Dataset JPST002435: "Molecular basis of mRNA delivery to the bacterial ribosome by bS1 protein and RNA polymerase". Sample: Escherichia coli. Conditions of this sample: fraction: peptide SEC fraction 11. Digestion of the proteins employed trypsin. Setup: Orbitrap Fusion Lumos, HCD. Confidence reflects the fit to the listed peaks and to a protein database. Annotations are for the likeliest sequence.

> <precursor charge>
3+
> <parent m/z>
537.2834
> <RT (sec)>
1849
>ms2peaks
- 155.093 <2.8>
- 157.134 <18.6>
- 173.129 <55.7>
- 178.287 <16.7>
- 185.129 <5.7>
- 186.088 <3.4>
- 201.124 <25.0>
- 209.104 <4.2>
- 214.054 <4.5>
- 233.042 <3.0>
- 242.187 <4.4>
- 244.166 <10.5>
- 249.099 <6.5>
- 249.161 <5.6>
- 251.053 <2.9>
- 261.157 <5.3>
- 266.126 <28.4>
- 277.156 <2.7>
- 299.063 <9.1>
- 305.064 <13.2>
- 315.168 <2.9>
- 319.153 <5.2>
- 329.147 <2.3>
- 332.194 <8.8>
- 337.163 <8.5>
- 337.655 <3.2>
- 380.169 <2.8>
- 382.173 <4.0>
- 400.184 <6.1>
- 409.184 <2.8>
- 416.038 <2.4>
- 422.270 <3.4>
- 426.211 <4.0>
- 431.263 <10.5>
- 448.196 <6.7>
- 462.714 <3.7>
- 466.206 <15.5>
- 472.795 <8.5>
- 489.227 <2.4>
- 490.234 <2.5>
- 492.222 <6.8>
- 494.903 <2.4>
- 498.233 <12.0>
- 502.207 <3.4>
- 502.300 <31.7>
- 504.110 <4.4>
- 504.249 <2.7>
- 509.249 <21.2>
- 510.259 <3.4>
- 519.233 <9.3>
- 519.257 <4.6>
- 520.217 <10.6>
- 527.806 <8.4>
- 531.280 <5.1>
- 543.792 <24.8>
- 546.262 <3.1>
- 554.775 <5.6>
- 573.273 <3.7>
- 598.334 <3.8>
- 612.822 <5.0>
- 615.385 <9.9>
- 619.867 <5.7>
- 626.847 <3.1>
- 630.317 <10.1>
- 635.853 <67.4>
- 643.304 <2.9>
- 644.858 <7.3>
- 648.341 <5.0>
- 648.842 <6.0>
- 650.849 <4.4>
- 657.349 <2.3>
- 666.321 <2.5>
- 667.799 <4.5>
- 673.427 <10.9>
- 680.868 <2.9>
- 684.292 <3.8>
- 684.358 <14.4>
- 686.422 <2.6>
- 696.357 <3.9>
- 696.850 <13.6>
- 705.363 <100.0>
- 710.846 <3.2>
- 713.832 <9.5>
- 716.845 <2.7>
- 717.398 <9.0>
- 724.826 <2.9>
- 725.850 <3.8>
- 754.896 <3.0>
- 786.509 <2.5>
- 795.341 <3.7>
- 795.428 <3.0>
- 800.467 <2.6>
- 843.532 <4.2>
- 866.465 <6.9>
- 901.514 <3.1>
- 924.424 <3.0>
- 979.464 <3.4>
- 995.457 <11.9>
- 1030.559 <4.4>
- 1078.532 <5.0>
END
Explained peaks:
ion	m/z
y2 +NK	261.157
y3 +A	332.194
y4 +V	431.263
y5 +A	502.300
y6 +L	615.385
y7 +A	686.422
y8 +N	800.467
y9 +T	901.514
y10 +E	1030.559
y12++ +GH	612.822
y13++ +A	648.341
y14++ +N	705.363
y15++ +V	754.896
b2 +TV	201.124
b3 +N	315.168
b9	924.424
b9++	462.714
b10 +A	995.457
b10++	498.233
b11++ +L	554.775
y14-H2O++	696.357
y14-NH3++	696.850
b10-H2O++	489.227
b11-NH3++	546.262
a2	173.129
p-H2O+++	531.280
int AGH	266.126
int NAGH	380.169
y13++ 13C	648.842
Putative peptide: TVNAGHETNALAVANK
Reliability: secure, 99%
Not ruled out: none close
Mods: none
Elemental formula: C67H112N22O24
Error: +4.0 ppm
Bonds covered: 13 of 15
Protein's organism: Escherichia coli
Observed mass: 1608.828 Da
Stretches of unproven order: G5-H6, N15-K16